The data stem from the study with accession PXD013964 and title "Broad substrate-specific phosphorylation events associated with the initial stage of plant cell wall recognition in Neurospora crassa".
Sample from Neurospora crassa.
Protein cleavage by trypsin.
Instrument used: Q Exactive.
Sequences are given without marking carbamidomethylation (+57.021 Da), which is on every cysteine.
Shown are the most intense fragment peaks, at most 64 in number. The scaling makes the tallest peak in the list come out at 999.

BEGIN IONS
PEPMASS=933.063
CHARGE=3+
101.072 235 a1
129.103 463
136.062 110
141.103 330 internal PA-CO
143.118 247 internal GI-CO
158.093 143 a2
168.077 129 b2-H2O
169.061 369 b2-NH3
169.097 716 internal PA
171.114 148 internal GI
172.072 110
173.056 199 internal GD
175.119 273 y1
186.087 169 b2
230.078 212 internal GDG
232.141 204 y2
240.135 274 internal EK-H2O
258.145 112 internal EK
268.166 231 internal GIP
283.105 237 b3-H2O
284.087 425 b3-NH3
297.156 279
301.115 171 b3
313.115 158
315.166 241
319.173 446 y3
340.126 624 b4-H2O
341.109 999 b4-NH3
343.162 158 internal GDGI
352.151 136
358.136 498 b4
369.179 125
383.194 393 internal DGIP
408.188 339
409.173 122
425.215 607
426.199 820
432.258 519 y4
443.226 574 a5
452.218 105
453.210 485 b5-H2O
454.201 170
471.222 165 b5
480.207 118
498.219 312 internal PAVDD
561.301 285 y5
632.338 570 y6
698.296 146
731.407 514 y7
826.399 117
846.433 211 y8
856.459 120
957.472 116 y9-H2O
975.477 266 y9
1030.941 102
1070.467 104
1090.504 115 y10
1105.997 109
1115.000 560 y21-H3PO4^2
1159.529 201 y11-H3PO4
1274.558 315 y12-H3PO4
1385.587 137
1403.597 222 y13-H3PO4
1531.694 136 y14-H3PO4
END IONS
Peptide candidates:
1) QGDGIPAVDDAEKEDS[+79.9663]DEDVAELSGR, probability 0.99
Elemental formula: C109H174N31O53P; Explained intensity: 74%; Bonds covered: 14 of 25; Protein match: EamA domain-containing protein (NCU16770, V5IPY1); Position in protein: 272-297; Order not fixed by the main ion series: Q1-G2, P6-S16